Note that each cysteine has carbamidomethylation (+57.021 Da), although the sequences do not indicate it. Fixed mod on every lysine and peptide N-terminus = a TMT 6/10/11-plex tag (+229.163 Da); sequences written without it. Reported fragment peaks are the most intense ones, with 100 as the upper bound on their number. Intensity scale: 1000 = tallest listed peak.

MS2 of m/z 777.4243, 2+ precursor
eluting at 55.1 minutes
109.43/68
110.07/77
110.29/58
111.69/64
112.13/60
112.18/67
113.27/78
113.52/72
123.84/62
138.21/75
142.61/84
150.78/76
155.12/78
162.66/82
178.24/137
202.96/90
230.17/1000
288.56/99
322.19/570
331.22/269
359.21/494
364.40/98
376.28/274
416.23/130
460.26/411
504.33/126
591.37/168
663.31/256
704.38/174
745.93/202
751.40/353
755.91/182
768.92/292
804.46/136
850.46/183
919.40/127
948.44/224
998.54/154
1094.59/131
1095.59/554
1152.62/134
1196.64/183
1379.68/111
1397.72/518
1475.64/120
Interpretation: ETPFVCSQK (99%)
Precursor error: +1.0 ppm | Matched intensity: 40% | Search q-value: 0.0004 | Protein match: EGF-like domain-containing protein (LRP2, A0ABI8A380) | Protein's organism: Felis catus | Precursor neutral mass: 1552.834 Da
Peaks accounted for: 230.17 [whole tag], 331.22 [a1], 359.21 [b1], 376.28 [y1], 460.26 [b2], 504.33 [y2], 591.37 [y3], 704.38 [b4], 751.40 [y4], 850.46 [y5], 1094.59 [y7]

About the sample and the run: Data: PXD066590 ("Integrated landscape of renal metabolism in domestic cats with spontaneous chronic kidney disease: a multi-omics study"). The sample was obtained from Felis catus. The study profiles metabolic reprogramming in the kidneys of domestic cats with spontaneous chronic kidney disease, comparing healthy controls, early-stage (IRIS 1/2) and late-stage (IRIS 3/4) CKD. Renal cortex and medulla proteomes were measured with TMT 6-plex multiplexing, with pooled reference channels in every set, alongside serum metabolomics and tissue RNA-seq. Sample conditions: material: kidney cortex. The sample was digested using trypsin. The experiment used Orbitrap Fusion Lumos as its mass spectrometer.